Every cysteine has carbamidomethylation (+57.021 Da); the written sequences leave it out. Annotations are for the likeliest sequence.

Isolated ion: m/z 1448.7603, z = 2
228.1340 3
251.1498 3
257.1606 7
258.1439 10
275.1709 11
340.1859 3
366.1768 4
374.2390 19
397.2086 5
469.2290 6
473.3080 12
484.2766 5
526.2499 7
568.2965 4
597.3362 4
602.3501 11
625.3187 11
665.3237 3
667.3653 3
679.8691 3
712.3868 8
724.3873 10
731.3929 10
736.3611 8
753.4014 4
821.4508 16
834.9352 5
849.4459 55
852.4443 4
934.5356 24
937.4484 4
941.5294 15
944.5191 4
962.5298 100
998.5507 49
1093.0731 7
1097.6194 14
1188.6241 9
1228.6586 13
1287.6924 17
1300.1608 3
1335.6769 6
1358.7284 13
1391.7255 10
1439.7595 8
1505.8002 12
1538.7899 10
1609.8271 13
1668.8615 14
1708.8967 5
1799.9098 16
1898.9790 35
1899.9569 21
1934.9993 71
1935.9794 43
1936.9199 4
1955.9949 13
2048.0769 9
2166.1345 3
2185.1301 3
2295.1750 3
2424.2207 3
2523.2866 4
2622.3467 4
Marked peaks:
275.17  y2 +QK
374.24  y3 +V
473.31  y4 +V
602.35  y5 +E
731.39  y6 +E
941.53  y8 +PI
998.55  y9 +G
1097.62  y10 +V
1228.66  y11 +M
1391.73  y12 +Y
1538.79  y13 +F
1609.83  y14 +A
1708.90  y15 +V
1935.00  y17 +PE
2048.08  y18 +L
2185.13  y19 +H
1093.07  y19^2+
1300.16  y23^2+
1335.68  y24^2+ +A
484.28  b5
712.39  b7 +LD
849.45  b8 +H
962.53  b9 +L
1188.62  b11 +PE
1287.69  b12 +V
1358.73  b13 +A
679.87  b13^2+
1505.80  b14 +F
753.40  b14^2+
1668.86  b15 +Y
834.94  b15^2+
1799.91  b16 +M
1898.98  b17 +V
1955.99  b18 +G
2166.13  b20 +PI
2295.18  b21 +E
2424.22  b22 +E
2523.29  b23 +V
2622.35  b24 +V
257.16  y2-18
258.14  y2-17
944.52  b9-18
821.45  a8
934.54  a9
1439.76  p-18^2+
228.13  int. VQ
251.15  int. HL
340.19  int. LPE
366.18  int. LDH
397.21  int. PEVA
469.23  int. PIEE
568.30  int. PIEEV
667.37  int. PIEEVV
Putative peptide: ILAGELDHLPEVAFYMVGPIEEVVQK
Chance of being right: 99%
Runners-up: n/a
Mods: none
Chemical formula: C134H210N30O39S
Calculated mass: 2895.5092 Da
Error: -1.1 ppm
Matched intensity: 86%
Cleavages seen: 19 of 25
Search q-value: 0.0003
Protein match: ATP synthase subunit beta (PSYICH_LOCUS10510, A0A9P0GE64)
Measured neutral mass: 2895.506 Da

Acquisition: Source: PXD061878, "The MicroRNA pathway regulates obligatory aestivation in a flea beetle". Taxon: Psylliodes chrysocephalus. Conditions of this sample: material: whole body, adult females (pool of 4). Digest: trypsin. Fragmentation: HCD; instrument: Q Exactive.